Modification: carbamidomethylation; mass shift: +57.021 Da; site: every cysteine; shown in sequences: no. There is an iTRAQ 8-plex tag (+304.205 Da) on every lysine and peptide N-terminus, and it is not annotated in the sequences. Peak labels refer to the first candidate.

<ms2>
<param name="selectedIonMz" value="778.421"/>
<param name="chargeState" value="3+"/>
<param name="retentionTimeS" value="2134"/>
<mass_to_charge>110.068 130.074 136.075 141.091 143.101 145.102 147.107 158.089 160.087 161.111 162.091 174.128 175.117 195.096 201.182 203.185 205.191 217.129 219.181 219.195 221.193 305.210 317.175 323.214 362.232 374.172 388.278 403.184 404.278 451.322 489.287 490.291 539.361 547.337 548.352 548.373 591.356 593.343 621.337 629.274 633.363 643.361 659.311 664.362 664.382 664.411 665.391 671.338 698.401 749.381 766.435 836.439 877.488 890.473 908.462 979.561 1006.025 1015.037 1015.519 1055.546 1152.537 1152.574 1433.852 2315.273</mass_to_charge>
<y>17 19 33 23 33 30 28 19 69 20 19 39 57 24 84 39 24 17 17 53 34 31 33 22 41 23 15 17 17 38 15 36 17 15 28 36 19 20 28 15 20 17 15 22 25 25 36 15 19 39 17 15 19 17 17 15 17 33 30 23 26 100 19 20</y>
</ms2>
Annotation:
* 175.117 = y1
* 362.232 = b1
* 374.172 = int. PFE
* 489.287 = y4-NH3
* 490.291 = b2
* 591.356 = b5^2+
* 593.343 = y5
* 621.337 = b3
* 664.382 = y6
* 749.381 = b4
* 908.462 = y8
* 1015.037 = b13-NH3^2+
* 1152.574 = y10
Best hit: GQMQKPFEDASFALR
Match confidence: 0.99
Modifications: only the fixed ones
Elemental formula: C90[13C]14H165N27[15N]2O29S
Monoisotopic mass: 2332.2459 Da
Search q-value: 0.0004
From protein: Peptidyl-prolyl cis-trans isomerase NIMA-interacting 1 (Pin1, Q9QUR7)
Location: 130-144
Organism: Mus musculus
Precursor neutral mass: 2332.241 Da
Order not shown by the fragments: P6-F7, E8-D9, S11-L14

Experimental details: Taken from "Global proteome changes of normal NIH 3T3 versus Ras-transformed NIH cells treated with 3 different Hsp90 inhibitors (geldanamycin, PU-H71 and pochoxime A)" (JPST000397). Sample origin: Mus musculus. An isogenic pair of normal and Ras-transformed NIH-3T3 mouse fibroblasts was used to test how three chemically different Hsp90 inhibitors (geldanamycin, PU-H71, pochoxime A) change the proteome, and whether transformed cells are more sensitive. Cells were treated at IC25 doses or with DMSO for 24 h, and the eight conditions were multiplexed with iTRAQ 8-plex in three biological experiments, each fractionated before LC-MS/MS. Experimental condition: material: cultured fibroblast cells; time: 24 h treatment; medium: DMEM with 10% fetal bovine serum; mixed in run: normal NIH-3T3 and Ras-transformed NIH-3T3 cells treated with vehicle (DMSO), geldanamycin, PU-H71 or pochoxime A. Proteolysis was carried out with trypsin. Acquired on TripleTOF 5600.